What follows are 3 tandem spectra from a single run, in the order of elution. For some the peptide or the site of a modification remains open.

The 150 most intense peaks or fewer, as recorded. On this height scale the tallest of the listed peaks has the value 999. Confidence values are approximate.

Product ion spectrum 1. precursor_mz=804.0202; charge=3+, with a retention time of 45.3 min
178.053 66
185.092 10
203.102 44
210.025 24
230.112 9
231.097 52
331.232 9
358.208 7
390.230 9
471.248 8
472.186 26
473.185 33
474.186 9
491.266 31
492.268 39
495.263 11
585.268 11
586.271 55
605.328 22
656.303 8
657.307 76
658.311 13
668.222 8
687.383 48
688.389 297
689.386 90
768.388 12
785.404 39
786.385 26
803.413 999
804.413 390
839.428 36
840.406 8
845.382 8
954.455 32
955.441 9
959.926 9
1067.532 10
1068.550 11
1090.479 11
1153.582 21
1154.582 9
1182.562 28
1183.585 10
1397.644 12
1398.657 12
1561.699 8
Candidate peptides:
1) TQFNNNEYSQ[+0.9840]DLDAYNTKDK isolated at M+1 [moderate]
2) TQ[+0.9840]FNNNEYSQ[+0.9840]DLDAYNTKDK [very low]
3) TQ[+0.9840]FNNNEYSQDLDAYNTKDK isolated at M+1 [very low]
Deamidation and a 13C precursor both add about 1 Da.
Taxon: Homo sapiens
What each peak is (first sequence): 390.23 y3, 605.33 y5, 768.39 y6, 839.43 y7, 954.46 y8, 1067.53 y9, 1182.56 y10, 656.30 y11^2, 1398.66 y12, 1561.70 y13, 959.93 y16^2, 1090.48 y18^2, 230.11 b2

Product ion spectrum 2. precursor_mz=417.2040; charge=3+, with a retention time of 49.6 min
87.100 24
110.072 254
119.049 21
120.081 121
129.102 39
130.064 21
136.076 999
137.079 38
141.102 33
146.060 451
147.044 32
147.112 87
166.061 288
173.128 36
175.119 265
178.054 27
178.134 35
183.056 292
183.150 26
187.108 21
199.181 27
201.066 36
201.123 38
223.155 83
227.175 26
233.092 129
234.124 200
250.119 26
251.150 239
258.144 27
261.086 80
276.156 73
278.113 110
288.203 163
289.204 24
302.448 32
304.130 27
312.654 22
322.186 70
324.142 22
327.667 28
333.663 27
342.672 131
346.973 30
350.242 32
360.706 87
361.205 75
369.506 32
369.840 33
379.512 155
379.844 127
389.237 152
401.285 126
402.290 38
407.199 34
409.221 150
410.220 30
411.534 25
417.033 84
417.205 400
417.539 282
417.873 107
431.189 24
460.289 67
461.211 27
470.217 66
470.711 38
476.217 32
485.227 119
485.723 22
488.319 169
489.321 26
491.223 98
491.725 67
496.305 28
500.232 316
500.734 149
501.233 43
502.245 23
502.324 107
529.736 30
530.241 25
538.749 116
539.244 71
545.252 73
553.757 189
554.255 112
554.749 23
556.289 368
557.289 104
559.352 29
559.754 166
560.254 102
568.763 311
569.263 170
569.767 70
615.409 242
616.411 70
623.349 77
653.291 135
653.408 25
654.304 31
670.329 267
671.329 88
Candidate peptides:
1) IHWESASLLR and a calcium ion in place of two protons (+37.947 Da), position not fixed by the fragments [high]
Taxon: Homo sapiens
What each peak is: 175.12 y1, 288.20 y2, 401.29 y3, 488.32 y4, 559.35 y5, 500.23 y8^2, 568.76 y9^2, 379.51 y9^3, 251.15 b2, 491.22 y8-18^2, 559.75 y9-18^2, 223.16 a2, 411.53 precursor-17^3, 417.21 precursor^3, 110.07 imm(H), 289.20 y2 isotope, 379.84 y9^3 isotope, 402.29 y3 isotope, 417.54 precursor^3 isotope, 417.87 precursor^3 2nd isotope, 489.32 y4 isotope, 491.73 y8-18^2 isotope, 500.73 y8^2 isotope, 501.23 y8^2 2nd isotope, 560.25 y9-18^2 isotope, 569.26 y9^2 isotope, 569.77 y9^2 2nd isotope

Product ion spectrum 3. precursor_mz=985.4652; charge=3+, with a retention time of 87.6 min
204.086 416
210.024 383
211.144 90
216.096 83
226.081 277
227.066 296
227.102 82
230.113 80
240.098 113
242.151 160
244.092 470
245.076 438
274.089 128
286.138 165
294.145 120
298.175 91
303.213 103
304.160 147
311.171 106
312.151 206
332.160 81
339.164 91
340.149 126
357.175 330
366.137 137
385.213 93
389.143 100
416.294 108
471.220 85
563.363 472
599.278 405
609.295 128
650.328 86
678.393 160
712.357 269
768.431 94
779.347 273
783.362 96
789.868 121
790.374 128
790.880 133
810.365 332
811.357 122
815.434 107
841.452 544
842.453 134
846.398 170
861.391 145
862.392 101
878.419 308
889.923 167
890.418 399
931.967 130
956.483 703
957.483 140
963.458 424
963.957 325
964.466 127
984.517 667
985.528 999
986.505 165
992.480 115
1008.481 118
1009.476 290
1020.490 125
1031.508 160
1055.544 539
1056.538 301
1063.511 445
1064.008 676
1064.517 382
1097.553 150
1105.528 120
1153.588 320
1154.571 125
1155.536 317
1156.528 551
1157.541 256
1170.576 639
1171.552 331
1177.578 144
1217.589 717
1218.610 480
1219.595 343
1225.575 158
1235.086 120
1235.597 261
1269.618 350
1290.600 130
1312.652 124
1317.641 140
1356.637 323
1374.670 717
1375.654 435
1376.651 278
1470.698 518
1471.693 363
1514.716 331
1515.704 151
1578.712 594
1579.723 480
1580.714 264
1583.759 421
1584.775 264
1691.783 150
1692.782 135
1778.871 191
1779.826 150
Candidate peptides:
1) ENIQDN[+0.9840]ISLFSLGM[+15.9949]GFDVDYDFLKR isolated at M+1 [low]
2) ENIQ[+0.9840]DN[+0.9840]ISLFSLGM[+15.9949]GFDVDYDFLKR [very low]
Deamidation and a 13C precursor both add about 1 Da.
Taxon: Homo sapiens
What each peak is (first sequence): 303.21 y2, 416.29 y3, 563.36 y4, 678.39 y5, 841.45 y6, 956.48 y7, 1055.54 y8, 1170.58 y9, 1317.64 y10, 1374.67 y11, 1578.71 y13, 789.87 y13^2, 1691.78 y14, 846.40 y14^2, 1778.87 y15, 889.92 y15^2, 963.46 y16^2, 1063.51 y18^2, 1177.58 y20^2, 1235.09 y21^2, 244.09 b2, 357.18 b3, 1375.65 b12, 650.33 y10-18^2, 1356.64 y11-18, 1514.72 y13-64, 1031.51 y18-64^2, 1290.60 y22-17^2, 226.08 b2-18, 227.07 b2-17, 339.16 b3-18, 340.15 b3-17, 810.37 b7-18, 811.36 b7-17, 216.10 a2, 242.15 int(IQ), 471.22 int(NIQD), 790.37 y13^2 isotope, 790.88 y13^2 2nd isotope, 842.45 y6 isotope, 890.42 y15^2 isotope, 957.48 y7 isotope, 963.96 y16^2 isotope, 964.47 y16^2 2nd isotope, 1056.54 y8 isotope, 1064.01 y18^2 isotope, 1064.52 y18^2 2nd isotope, 1235.60 y21^2 isotope, 1376.65 b12 isotope, 1579.72 y13 isotope, 1580.71 y13 2nd isotope, 1692.78 y14 isotope

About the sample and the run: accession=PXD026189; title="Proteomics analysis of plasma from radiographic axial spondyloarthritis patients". Organism of origin: Homo sapiens. Recorded for this sample: material: depleted plasma; treatment: adalimumab; clinical group: axial spondyloarthritis, responder. Proteins were digested with trypsin. The mass spectrometer used for acquisition was Q Exactive HF.